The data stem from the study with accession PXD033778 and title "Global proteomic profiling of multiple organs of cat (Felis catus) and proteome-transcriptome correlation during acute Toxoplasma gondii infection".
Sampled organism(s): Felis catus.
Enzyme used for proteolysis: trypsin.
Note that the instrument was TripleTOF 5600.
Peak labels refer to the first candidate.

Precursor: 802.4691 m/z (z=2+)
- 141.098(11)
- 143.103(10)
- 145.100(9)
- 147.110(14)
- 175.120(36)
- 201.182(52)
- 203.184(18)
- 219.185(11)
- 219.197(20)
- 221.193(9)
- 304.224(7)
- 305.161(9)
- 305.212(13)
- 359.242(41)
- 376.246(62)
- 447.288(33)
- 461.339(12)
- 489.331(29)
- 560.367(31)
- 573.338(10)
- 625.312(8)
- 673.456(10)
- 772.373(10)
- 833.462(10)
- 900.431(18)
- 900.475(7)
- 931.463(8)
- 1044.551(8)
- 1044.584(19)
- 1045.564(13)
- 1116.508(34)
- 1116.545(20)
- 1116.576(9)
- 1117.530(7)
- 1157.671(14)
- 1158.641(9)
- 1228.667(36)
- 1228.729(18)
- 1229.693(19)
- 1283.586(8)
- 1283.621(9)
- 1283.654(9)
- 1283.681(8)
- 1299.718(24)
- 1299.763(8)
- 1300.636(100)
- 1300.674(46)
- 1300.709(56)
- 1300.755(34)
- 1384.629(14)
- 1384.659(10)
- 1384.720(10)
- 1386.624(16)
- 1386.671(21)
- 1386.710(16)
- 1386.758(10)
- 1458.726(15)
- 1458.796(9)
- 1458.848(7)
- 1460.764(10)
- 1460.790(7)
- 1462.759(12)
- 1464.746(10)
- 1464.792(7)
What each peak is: {"y1 +R": 175.12, "y3 +AL": 359.24, "y5 +VD": 573.34, "y9": 1044.58, "y10 +I": 1157.67, "y11 +A": 1228.67, "b1 +(+304.21)-A": 376.25, "b2 +A": 447.29, "b3 +I": 560.37, "b4 +L": 673.46, "b10-NH3": 1299.72, "intact tag": 305.21}
Matches:
1) (+304.21)-AAILQTEVDALR, 99%
Modifications: an iTRAQ 8-plex tag on the N-terminus; Formula: C63[13C]7H122N19[15N]O22; Neutral mass: 1602.924 Da; Order taken from the database: Q5-E7, V8-D9, A10-L11